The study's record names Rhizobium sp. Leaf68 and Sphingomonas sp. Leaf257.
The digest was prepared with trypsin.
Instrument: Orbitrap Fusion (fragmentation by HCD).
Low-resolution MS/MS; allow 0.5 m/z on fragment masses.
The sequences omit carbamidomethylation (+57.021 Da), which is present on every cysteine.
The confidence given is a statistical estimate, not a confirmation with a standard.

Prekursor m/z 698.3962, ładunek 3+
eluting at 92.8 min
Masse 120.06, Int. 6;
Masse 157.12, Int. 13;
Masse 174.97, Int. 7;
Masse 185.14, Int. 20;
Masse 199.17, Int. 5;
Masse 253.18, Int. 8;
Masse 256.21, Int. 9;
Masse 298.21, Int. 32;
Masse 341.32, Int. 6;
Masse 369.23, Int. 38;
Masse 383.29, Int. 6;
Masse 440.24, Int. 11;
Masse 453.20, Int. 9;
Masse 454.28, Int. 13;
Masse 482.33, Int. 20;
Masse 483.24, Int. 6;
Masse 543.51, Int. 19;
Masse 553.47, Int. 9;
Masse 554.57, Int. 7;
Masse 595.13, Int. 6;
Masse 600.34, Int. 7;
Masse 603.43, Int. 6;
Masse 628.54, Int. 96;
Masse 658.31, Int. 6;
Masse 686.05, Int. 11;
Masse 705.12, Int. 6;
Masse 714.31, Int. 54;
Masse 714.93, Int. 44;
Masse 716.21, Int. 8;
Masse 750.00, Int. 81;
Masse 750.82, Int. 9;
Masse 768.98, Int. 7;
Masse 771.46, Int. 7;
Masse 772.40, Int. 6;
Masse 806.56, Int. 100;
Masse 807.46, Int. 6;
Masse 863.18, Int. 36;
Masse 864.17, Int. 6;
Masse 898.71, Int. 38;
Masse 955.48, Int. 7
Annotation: {"y1 +R": 174.97, "y10++": 543.51, "y12++ +GI": 628.54, "y13++ +D": 686.05, "y14++ +G": 714.31, "y15++ +A": 750.00, "y16++ +L": 806.56, "y17++ +I": 863.18, "y18++ +A": 898.71, "b2 +AL": 185.14, "b3 +I": 298.21, "b4 +A": 369.23, "b5 +I": 482.33, "a4": 341.32, "a5": 454.28, "a2 or y1-H2O": 157.12, "b5 isotope": 483.24}
Best hit: ALIAILAGDGIGPEVTAEARR
Confidence: 99%
Modified residues: none | Mass error: +1.3 ppm | Explained intensity: 74% | Backbone bonds with an ion: 10 of 20 | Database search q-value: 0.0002 | Protein match: 3-isopropylmalate dehydrogenase (leuB, A0ABU5LU87) | Measured neutral mass: 2092.167 Da